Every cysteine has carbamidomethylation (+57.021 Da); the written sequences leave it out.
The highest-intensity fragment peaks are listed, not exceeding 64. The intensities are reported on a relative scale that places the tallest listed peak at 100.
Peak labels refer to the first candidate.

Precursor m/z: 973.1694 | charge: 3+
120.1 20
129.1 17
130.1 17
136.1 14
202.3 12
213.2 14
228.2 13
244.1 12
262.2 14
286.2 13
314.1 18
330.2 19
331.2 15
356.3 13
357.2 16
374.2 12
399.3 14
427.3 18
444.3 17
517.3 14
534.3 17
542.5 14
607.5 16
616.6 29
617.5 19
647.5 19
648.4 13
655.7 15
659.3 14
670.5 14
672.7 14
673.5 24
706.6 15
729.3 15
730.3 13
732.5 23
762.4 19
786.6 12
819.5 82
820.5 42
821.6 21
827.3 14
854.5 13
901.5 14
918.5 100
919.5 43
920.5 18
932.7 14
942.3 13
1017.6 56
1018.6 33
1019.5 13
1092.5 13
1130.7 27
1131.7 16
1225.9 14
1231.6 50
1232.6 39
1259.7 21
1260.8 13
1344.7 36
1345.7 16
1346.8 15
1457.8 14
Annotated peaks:
mz,ion
120.1,F immonium
129.1,y1-H2O
228.2,y2-H2O
330.2,b3-H2O
356.3,y3-H2O
374.2,y3
517.3,y4-NH3
534.3,y4
616.6,b11++
647.5,y5
732.5,b6
762.4,y6
786.6,b14++
819.5,y7
820.5,y7 13C
901.5,b8-NH3 or y8-NH3
918.5,y8 or b8
942.3,b17-H2O++
1017.6,y9
1018.6,y9 13C
1130.7,y10
1131.7,y10 13C
1231.6,b11
1232.6,b11 13C
1259.7,y11
1260.8,y11 13C
1344.7,b12
1345.7,b12 13C
1346.8,y12
1457.8,b13
Top hit: FTVIRN(deam)GEPSEILNSEIVVGDLCQVK (fairly confident, 95%)
Modified residues: deamidation on N6
Molecular formula: C127H209N33O43S
Theoretical neutral mass: 2916.4903 Da
Mass error: -1.3 ppm
Matched intensity: 60%
Bond coverage: 13 of 25
Order not shown by the fragments: F1-N6, G7-E11, Q24-K26

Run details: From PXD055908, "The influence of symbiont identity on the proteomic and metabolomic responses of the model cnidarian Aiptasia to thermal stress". Organism(s): Exaiptasia diaphana. Sample details: material: host tissue fraction (symbionts removed). Digestion was done with trypsin. The fragmentation method was HCD, and the measurements were made on Orbitrap Fusion Lumos. MS2 resolution: low (0.5 m/z tolerance).